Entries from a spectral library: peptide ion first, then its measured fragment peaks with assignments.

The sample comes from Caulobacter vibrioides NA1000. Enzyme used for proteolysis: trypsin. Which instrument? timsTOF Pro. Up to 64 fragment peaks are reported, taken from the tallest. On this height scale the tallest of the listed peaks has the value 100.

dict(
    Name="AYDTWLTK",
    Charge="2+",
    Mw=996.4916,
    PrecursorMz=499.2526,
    mz=[248.162,256.152,262.127,279.095,317.212,329.177,343.682,352.129,357.148,361.242,367.141,368.231,384.190,386.154,397.145,397.830,399.756,402.223,408.194,435.204,444.794,445.202,451.223,453.695,460.218,463.734,469.210,472.223,475.267,503.287,512.243,515.269,516.241,537.342,540.290,543.257,548.318,566.239,575.061,575.388,576.718,578.248,581.226,581.272,587.370,601.178,605.936,618.656,623.320,647.385,648.368,649.348,665.284,666.391,676.281,682.272,746.412,762.340,763.396,763.748,778.343,787.475,913.480,927.451],
    h=[28,13,14,7,3,6,12,6,6,9,12,9,17,8,12,4,6,7,14,8,68,11,7,10,9,10,6,8,4,13,8,6,15,6,4,18,7,10,4,6,5,10,7,8,6,10,6,12,8,5,61,4,4,6,10,6,8,6,100,7,8,3,5,7],
    ann=["y2+","","","","","","","","","y3+","","","","","","","","","","","","","","","","y7++","","","","","","","internal-DTWL","","","","","","","","","","","","","","","","","","y5+","","","","","","","","y6+","","","","",""]
)
Confidence: 99%